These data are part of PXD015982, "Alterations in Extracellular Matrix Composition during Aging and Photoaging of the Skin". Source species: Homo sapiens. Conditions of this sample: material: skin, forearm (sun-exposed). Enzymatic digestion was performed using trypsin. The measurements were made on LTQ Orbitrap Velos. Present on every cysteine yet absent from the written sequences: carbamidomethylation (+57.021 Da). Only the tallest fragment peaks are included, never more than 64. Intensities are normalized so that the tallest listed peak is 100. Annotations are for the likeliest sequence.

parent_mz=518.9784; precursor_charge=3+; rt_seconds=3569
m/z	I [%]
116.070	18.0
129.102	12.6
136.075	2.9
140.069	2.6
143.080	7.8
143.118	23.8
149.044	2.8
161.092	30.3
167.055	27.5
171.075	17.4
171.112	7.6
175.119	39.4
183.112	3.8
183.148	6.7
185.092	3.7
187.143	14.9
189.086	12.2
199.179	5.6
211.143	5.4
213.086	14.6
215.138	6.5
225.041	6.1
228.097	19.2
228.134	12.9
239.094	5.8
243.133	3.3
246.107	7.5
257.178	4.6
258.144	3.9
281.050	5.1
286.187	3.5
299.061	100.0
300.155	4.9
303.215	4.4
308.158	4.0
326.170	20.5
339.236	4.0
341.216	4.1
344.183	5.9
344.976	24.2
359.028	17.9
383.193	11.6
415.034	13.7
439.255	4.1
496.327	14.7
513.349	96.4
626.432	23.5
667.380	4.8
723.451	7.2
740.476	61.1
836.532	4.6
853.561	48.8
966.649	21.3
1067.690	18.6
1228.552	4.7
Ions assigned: y4 at 513.349; y6 at 740.476; y7 at 853.561; y1 at 175.119; a2 at 161.092; int. GL-CO at 143.118; y5 at 626.432; y8 at 966.649; int. LET-H2O at 326.170; b3-H2O at 228.097; y9 at 1067.690; b2-H2O at 171.075; int. TL-CO at 187.143; y4-NH3 at 496.327; int. LN at 228.134; b2 at 189.086; int. GL at 171.112; b3 at 246.107; y6-NH3 at 723.451; int. IP-CO at 183.148; int. TL at 215.138; int. LET at 344.183; int. IP at 211.143; int. GLE at 300.155; y4++ at 257.178; y7-NH3 at 836.532; y2 at 303.215; int. LLN at 341.216; int. PIK at 339.236; int. SGL at 258.144; y2-NH3 at 286.187; int. LE at 243.133
Leading candidate: TSGLETLLNIPIKR
Match confidence: very high
Formula: C69H123N19O21; Monoisotopic mass: 1553.9141 Da; Precursor error: -0.5 ppm; Organism: Homo sapiens; Order not fixed by the main ion series: T1-S2, L4-E5, P11-I12